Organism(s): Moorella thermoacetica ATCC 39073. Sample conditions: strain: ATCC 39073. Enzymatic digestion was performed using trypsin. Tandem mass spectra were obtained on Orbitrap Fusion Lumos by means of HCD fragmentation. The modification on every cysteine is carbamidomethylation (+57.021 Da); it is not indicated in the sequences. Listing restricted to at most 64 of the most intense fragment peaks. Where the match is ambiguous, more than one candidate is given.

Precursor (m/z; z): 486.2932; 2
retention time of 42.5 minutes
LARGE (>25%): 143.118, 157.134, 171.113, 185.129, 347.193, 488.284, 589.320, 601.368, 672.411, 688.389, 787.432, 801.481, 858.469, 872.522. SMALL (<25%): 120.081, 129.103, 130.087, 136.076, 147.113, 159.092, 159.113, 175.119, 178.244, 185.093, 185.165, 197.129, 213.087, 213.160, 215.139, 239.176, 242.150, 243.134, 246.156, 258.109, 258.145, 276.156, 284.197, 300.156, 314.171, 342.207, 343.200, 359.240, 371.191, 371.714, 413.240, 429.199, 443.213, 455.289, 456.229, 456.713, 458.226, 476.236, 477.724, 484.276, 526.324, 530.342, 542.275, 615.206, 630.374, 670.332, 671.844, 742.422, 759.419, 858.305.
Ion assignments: {"147.113": "y1 +K", "276.156": "y2 +E", "347.193": "y3 +A", "476.236": "y4 +E", "589.320": "y5 +L", "688.389": "y6 +V", "171.113": "b2 +VA", "284.197": "b3 +L", "129.103": "y1-H2O", "130.087": "y1-NH3", "258.145": "y2-H2O", "458.226": "y4-H2O", "143.118": "a2", "157.134": "internal AL-CO", "185.129": "internal AL", "185.165": "internal LV-CO", "213.160": "internal LV", "215.139": "internal LE-CO", "243.134": "internal LE", "314.171": "internal LEA", "413.240": "internal VLEA", "443.213": "internal LEAE", "455.289": "internal LVLE"}
Interpretation: VALVLEAEK
Confidence in the match: near certain, 99%
Next best: none found
Elemental formula: C44H78N10O14
Calculated mass: 970.5699 Da
Error: +2.0 ppm
Intensity explained: 46%
Bonds covered: 7 of 8
From protein: Methionine--tRNA ligase (metG, Q2RMF2)
Measured neutral mass: 970.572 Da
Order not fixed by the main ion series: V1-A2